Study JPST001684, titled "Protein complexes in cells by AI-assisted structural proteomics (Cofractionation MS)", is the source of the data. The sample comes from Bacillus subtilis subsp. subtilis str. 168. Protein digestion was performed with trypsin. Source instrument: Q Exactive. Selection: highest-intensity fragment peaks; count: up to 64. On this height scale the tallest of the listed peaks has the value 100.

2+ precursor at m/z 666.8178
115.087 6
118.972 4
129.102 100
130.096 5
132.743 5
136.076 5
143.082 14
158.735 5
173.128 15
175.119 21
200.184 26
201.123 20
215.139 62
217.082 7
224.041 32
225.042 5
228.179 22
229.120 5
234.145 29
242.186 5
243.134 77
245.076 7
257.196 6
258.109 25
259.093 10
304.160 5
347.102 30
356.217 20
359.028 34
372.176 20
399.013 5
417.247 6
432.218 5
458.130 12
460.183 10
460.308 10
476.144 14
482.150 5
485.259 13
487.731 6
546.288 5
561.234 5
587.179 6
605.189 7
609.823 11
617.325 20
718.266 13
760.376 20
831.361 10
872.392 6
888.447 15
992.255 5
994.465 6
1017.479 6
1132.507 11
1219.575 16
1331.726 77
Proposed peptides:
* LSDEQE[Methyl]AEIER 90%
Modifications: methylation on E6 | Elemental formula: C54H89N15O24 | Matched intensity: 17% | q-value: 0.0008 | Protein: Phosphoglucosamine mutase (glmM, O34824) | Location: 119-129 | Taxon: Bacillus subtilis
Peaks accounted for:
115.087 6 none
118.972 4 none
129.102 100 none
130.096 5 none
132.743 5 none
136.076 5 none
143.082 14 none
158.735 5 none
173.128 15 a2
175.119 21 y1
200.184 26 none
201.123 20 b2
215.139 62 none
217.082 7 none
224.041 32 none
225.042 5 none
228.179 22 none
229.120 5 none
234.145 29 none
242.186 5 none
243.134 77 none
245.076 7 none
257.196 6 none
258.109 25 none
259.093 10 none
304.160 5 y2
347.102 30 none
356.217 20 none
359.028 34 none
372.176 20 y6-NH3^2
399.013 5 none
417.247 6 y3
432.218 5 none
458.130 12 none
460.183 10 none
460.308 10 none
476.144 14 none
482.150 5 none
485.259 13 none
487.731 6 none
546.288 5 y4
561.234 5 none
587.179 6 none
605.189 7 none
609.823 11 none
617.325 20 y5
718.266 13 none
760.376 20 y6
831.361 10 none
872.392 6 none
888.447 15 y7
992.255 5 none
994.465 6 none
1017.479 6 y8
1132.507 11 y9
1219.575 16 none
1331.726 77 none